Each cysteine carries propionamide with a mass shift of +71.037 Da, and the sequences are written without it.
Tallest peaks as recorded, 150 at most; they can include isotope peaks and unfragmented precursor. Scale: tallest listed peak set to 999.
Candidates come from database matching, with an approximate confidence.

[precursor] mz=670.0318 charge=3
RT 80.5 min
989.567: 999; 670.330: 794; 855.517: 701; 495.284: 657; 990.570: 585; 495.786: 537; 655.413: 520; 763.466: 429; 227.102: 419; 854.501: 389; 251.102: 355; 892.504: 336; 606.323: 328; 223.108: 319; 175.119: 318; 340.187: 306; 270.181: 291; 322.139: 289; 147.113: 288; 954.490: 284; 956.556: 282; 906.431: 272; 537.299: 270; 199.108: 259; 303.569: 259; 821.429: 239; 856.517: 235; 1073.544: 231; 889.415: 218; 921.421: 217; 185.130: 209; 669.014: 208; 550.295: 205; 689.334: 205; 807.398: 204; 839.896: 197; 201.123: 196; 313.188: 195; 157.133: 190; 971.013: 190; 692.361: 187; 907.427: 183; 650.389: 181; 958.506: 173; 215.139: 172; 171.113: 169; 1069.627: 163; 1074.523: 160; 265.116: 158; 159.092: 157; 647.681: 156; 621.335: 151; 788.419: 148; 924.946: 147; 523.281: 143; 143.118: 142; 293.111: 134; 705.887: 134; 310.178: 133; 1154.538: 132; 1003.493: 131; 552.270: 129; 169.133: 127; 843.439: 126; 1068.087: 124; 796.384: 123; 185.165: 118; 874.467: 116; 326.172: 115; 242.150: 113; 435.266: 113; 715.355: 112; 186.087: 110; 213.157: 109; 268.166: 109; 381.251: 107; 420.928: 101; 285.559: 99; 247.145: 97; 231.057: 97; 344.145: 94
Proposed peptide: ALQYSQSAGIPELLSW[+3.9949]LK
Probability correct: 60%
Other candidates: ALQYSQSAGLPELLSW[+3.9949]LK 30%; something unlisted 10%
These differ only by I and L, which have the same mass.
Fragment annotation for the leading candidate:
- y1, 147.11
- a2, 157.13
- W immonium, 159.09
- b2, 185.13
- int. AGI, 242.15
- int. GIP, 268.17
- b3, 313.19
- int. IPE, 340.19
- y8^2, 495.28
- y8^2 13C, 495.79
- y4, 537.30
- y5, 650.39
- y6, 763.47
- b9-NH3, 889.42
- y7, 892.50
- b9, 906.43
- b9 13C, 907.43
- y8, 989.57
- y8 13C, 990.57

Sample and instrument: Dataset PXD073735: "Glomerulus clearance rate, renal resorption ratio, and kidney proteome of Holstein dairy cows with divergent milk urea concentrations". In terms of species, the sample is from Bos taurus. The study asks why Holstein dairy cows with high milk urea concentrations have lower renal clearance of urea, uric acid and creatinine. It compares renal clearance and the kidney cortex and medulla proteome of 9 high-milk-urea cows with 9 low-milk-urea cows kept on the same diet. Experimental condition: strain: German Holstein; material: kidney cortex and medulla; medium: total mixed ration, 15% crude protein. Peptides were produced with trypsin as the protease. Measurements were performed with Q Exactive HF as the instrument.